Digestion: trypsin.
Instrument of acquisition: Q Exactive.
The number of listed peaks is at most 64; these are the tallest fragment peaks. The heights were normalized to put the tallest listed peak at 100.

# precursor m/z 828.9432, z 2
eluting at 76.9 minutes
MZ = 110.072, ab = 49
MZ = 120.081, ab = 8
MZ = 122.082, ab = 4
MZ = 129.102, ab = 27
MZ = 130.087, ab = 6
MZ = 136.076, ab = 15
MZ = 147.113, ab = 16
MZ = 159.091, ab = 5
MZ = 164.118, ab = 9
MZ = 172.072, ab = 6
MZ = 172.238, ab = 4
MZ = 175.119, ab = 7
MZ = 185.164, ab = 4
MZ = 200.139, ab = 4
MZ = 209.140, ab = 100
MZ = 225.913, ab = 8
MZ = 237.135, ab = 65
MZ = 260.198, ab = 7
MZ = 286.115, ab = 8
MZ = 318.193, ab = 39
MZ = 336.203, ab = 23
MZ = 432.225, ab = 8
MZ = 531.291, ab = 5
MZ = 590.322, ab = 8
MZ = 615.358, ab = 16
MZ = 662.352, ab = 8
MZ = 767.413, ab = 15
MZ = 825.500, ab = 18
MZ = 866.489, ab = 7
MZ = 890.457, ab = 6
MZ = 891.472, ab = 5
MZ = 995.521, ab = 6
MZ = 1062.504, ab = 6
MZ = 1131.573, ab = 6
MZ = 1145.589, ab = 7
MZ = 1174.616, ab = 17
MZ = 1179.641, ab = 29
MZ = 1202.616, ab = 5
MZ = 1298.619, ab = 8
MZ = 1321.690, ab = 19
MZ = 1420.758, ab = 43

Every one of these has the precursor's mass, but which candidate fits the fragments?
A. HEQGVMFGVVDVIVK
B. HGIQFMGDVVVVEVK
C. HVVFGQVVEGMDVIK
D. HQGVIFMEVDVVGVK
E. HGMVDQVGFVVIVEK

C; HVVFGQVVEGMDVIK. In terms of matched b and y ions, the counts are 2 for A, 1 for B, 13 for C, 1 for D and 1 for E.

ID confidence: confident
Fragment annotation:
m/z 147.113: y1
m/z 260.198: y2
m/z 662.352: y6
m/z 890.457: y8
m/z 1174.616: y11
m/z 1321.690: y12
m/z 1420.758: y13
m/z 237.135: b2
m/z 336.203: b3
m/z 767.413: b7
m/z 866.489: b8
m/z 995.521: b9
m/z 1298.619: b12
m/z 129.102: y1-H2O
m/z 130.087: y1-NH3
m/z 318.193: b3-H2O
m/z 209.140: a2
m/z 432.225: int(VFGQ)
m/z 110.072: imm. H
m/z 120.081: imm. F